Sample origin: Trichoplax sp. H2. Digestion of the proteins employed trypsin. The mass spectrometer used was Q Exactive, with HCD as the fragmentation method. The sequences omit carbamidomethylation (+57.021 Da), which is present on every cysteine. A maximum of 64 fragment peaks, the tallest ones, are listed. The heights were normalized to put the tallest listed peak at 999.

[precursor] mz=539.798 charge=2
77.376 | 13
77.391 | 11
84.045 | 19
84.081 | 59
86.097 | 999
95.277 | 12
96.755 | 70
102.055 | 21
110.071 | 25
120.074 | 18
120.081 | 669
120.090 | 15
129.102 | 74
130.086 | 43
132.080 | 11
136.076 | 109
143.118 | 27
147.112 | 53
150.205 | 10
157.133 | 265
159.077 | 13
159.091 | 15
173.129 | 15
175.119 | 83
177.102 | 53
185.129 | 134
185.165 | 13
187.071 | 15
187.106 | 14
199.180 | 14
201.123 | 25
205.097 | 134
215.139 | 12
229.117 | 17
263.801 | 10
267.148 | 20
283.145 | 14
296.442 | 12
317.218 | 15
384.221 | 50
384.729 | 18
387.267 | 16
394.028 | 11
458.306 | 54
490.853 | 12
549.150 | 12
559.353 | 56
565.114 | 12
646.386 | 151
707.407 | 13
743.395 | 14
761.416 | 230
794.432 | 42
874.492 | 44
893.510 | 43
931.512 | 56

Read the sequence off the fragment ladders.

In neutral form, the 2+ precursor at m/z 539.798 has a mass of 1077.581 Da.

With water plus a proton (19.018) as the starting point, the y ladder from the C-terminus reads:
y1 175.119: +156.101 = R
y3 387.267: +212.148 = a gap (could be L/I + V, in either order)
y4 458.306: +71.039 = A
y5 559.353: +101.047 = T
y6 646.386: +87.033 = S
y7 761.416: +115.030 = D
y8 874.492: +113.076 = L/I
y9 931.512: +57.020 = G
Last y ion to whole peptide (MH+): 147.08 = F

These steps get as far as FGLDSTA<gap 212.148>R, leaving the gaps open. Each L may be isoleucine.

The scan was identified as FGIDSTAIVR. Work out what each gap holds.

The gap of 212.148 is IV, calculated 212.152.
Total: 1077.582 Da calculated, 1077.581 Da from the precursor.

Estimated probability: 99%
Peak annotations: L/I immonium = 86.097, F immonium = 120.081, int AI-28 = 157.133, y1 = 175.119, a2 = 177.102, int AI = 185.129, int ID-28 = 201.123, b2 = 205.097, int ID = 229.117, y3 = 387.267, y4 = 458.306, y5 = 559.353, y6 = 646.386, y7-18 = 743.395, y7 = 761.416, y8 = 874.492, y9 = 931.512